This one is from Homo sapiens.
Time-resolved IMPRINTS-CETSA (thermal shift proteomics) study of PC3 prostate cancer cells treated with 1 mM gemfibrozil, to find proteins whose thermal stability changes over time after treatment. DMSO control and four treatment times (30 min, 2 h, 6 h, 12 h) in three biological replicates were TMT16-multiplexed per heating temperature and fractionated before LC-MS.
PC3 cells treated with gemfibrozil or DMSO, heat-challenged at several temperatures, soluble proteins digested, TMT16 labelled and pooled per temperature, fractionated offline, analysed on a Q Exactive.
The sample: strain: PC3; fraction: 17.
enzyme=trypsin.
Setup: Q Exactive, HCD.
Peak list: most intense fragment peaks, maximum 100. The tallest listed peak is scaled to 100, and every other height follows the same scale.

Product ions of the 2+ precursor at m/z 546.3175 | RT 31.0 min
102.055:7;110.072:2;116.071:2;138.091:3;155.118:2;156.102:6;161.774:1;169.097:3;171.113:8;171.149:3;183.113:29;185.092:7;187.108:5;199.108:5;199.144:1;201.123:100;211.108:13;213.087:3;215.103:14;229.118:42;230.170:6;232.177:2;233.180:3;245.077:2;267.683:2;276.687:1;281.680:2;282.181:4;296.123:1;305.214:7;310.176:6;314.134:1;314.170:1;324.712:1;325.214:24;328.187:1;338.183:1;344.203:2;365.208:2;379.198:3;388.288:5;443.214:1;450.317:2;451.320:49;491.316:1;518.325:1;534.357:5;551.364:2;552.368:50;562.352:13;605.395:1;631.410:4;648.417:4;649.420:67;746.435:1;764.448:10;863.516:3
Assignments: 451.320 y1, 552.368 y2, 649.420 y3, 764.448 y4, 863.516 y5, 229.118 b2, 328.187 b3, 443.214 b4, 534.357 y2-18, 631.410 y3-18, 746.435 y4-18, 211.108 b2-18, 310.176 b3-18, 102.055 a1, 201.123 a2, 171.113 internal PT-28, 171.149 internal VV-28, 185.092 internal DP-28, 187.108 internal VD-28, 199.108 internal PT, 199.144 internal VV, 213.087 internal DP, 215.103 internal VD, 296.123 internal DPT-18, 314.134 internal DPT, 314.170 internal VVD, 305.214 intact tag
Shortlist:
1. EVVDPTK[+304.2071] [99%]
Modifications: a TMTpro tag on K7; Elemental formula: C42[13C]7H83N9[15N]2O16; Theoretical neutral mass: 1090.6195 Da; Explained intensity: 76%; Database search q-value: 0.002; Protein match: Alpha-2-HS-glycoprotein (AHSG, P12763); Residues: 212-218; Neutral mass: 1090.620 Da; Order taken from the database: E1-V2